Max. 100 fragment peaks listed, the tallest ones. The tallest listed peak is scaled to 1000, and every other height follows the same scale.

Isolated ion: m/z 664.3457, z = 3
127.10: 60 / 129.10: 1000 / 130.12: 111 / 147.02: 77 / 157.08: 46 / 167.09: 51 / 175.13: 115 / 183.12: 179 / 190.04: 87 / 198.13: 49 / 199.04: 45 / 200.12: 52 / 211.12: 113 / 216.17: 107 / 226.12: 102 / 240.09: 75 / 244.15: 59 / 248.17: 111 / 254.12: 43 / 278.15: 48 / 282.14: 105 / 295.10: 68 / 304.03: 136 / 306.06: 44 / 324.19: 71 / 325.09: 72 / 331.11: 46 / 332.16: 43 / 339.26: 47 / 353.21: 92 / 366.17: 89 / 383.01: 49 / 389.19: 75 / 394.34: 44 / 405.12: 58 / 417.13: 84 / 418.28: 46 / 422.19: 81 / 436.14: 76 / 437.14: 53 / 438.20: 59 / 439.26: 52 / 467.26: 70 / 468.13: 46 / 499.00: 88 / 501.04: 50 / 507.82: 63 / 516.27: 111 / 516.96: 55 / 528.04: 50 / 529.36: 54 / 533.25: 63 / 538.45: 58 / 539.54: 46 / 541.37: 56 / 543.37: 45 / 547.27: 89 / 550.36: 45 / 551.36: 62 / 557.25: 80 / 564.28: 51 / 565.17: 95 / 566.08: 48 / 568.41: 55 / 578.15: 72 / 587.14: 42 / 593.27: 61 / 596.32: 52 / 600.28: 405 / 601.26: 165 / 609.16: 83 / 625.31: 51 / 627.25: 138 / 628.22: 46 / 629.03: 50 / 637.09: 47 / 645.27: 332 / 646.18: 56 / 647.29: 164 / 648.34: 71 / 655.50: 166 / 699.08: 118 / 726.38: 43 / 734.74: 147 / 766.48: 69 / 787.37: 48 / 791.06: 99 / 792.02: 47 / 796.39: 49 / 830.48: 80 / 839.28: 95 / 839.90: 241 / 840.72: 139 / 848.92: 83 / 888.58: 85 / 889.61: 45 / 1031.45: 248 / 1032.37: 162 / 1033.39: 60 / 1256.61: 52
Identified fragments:
147.02 → y1 +K
175.13 → y3 2+ +SD
436.14 → y4 +S
565.17 → y5 +E
1031.45 → y10
516.27 → y10 2+
1256.61 → y12 +PK
629.03 → y12 2+
499.00 → y14 3+ +AS[Phospho]
839.90 → y16 2+ +LA
888.58 → y17 2+ +P
216.17 → b2 +SK
568.41 → b6
417.13 → b8 2+ +S[Phospho]P
529.36 → b10 2+ +KP
353.21 → b10 3+
129.10 → y1-H2O
244.15 → y2-H2O
331.11 → y3-H2O
547.27 → y5-H2O
699.08 → y14-H3PO4 2+
791.06 → y16-H3PO4 2+
198.13 → b2-H2O
550.36 → b6-H2O
551.36 → b6-NH3
1032.37 → y10 isotope
Candidate sequences:
#1 SKPLAAS[Phospho]PKPGALKESSDK (confidence 99%)
Molecular formula: C83H144N23O31P | Precursor error: +0.8 ppm | Intensity explained: 36% | Cleavages seen: 12 of 18 | Protein match: Microtubule-associated protein 1B (Map1b, P14873) | Observed mass: 1990.015 Da | Stretches of unproven order: S1-K2, L4-A5, G11-K14, S17-D18

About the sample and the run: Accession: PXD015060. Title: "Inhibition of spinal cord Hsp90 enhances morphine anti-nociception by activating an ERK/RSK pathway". Sample species: Mus musculus. Sample conditions: material: spinal cord lysate; extract: SDS-PAGE gel slice, in-gel trypsin digest. The instrument used was Orbitrap Fusion Lumos. MS2 resolution: low (0.5 m/z tolerance).